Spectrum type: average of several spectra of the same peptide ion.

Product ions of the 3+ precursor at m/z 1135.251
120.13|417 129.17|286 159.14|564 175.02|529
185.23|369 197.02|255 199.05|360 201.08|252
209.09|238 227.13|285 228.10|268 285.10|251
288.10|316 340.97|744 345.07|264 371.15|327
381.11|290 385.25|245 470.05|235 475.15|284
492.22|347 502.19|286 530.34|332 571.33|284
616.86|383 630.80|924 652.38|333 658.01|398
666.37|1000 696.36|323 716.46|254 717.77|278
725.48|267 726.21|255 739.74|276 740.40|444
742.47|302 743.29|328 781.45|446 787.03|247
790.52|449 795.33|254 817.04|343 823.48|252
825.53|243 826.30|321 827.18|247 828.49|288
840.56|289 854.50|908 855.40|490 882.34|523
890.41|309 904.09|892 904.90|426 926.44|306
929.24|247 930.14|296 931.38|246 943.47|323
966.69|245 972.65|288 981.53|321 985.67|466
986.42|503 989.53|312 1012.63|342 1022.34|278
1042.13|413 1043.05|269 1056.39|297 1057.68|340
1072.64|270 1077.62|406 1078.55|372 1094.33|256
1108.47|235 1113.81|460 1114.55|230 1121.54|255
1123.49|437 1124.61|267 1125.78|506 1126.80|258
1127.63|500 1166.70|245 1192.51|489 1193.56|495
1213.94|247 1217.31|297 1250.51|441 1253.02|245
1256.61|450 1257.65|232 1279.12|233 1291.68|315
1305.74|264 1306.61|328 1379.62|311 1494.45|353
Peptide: STRPEGDLGPLHAFTAGVYIALM[Oxidation]M[Oxidation]AQ[Deamidated]IEILR, probability 99%
Modified residues: oxidation on M23, oxidation on M24 and deamidation on Q26
Annotated peaks:
mz,ion
120.13,immonium F
175.02,y1
201.08,y3^2
288.10,y2
345.07,b3
530.34,y4
571.33,b5
630.80,b12^2
666.37,b13^2
717.77,y12^2
726.21,b7-NH3
739.74,b14^2
743.29,b7
790.52,b15^2
854.50,b17^2 or b24^3
904.09,b18^2
926.44,y25^3
985.67,b19^2
1042.13,b20^2
1072.64,y19^2 or y29^3
1077.62,b21^2
1123.49,b11
1124.61,b11 isotope
1250.51,y10

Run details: Sampled organism(s): Zea mays. Fragmentation | HCD. Fragment masses are of low resolution, good to about 0.5 m/z.